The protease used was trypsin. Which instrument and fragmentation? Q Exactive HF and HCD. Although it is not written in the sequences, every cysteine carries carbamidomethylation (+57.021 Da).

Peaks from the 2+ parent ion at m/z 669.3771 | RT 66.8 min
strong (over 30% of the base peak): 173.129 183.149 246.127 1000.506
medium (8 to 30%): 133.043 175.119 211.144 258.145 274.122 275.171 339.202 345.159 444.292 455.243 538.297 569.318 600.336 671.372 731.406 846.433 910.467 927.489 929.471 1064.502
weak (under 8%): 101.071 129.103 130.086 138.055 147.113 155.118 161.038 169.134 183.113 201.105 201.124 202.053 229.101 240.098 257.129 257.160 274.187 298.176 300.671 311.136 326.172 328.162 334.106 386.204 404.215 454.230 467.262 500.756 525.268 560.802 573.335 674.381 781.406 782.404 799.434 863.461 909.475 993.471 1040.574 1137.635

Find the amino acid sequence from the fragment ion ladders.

The uncharged mass of the precursor at m/z 669.3771 (2+) is 1336.740 Da.

y series | from C-terminus | start H2O + H+ (19.018):
y1 147.113: +128.095 = K
y2 275.171: +128.058 = Q
y3 404.215: +129.044 = E
y5 600.336: +196.121 = possibly P + V
y6 671.372: +71.036 = A
y7 799.434: +128.062 = Q
y8 927.489: +128.055 = Q
y9 1040.574: +113.085 = L/I
y10 1137.635: +97.061 = P
Remaining mass between the last y ion and MH+: 200.11 = possibly L/I + S, or T + V

Series: b; read from: N-terminus; start: a proton (1.007):
b2 201.124: +200.117 = possibly L/I + S, or T + V
b3 298.176: +97.052 = P

So far the sequence reads [200.117]PLQQA[196.121]EQK, with masses in place of the unread parts. Each L may be isoleucine.

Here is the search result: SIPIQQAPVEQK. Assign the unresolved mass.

The gap of 200.117 is SI, calculated 200.116.
The gap of 196.121 is PV, calculated 196.121.
Its calculated mass is 1336.735 Da, and the precursor gives 1336.740.

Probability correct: 0.99
Annotation:
147.113 → y1 +K
275.171 → y2 +Q
404.215 → y3 +E
600.336 → y5 +PV
671.372 → y6 +A
799.434 → y7 +Q
927.489 → y8 +Q
1040.574 → y9 +I
1137.635 → y10 +P
569.318 → y10^2+
201.124 → b2 +SI
298.176 → b3 +P
129.103 → y1-H2O
130.086 → y1-NH3
257.160 → y2-H2O
258.145 → y2-NH3
386.204 → y3-H2O
782.404 → y7-NH3
909.475 → y8-H2O
910.467 → y8-NH3
455.243 → y8-H2O^2+
560.802 → y10-NH3^2+
183.113 → b2-H2O
173.129 → a2
326.172 → internal-PVE
328.162 → internal-QQA
339.202 → internal-PIQ
454.230 → internal-PVEQ
467.262 → internal-PIQQ
538.297 → internal-PIQQA
101.071 → immonium Q
Probable co-eluting peptide: CIAM(+15.99)DGTEGLVR (2+), giving y1 175.119, b2 274.122, y2 274.187, b3 345.159, y4 444.292, y5 573.335, y6 674.381, y7 731.406, y8 846.433, y9 993.471, y10 1064.502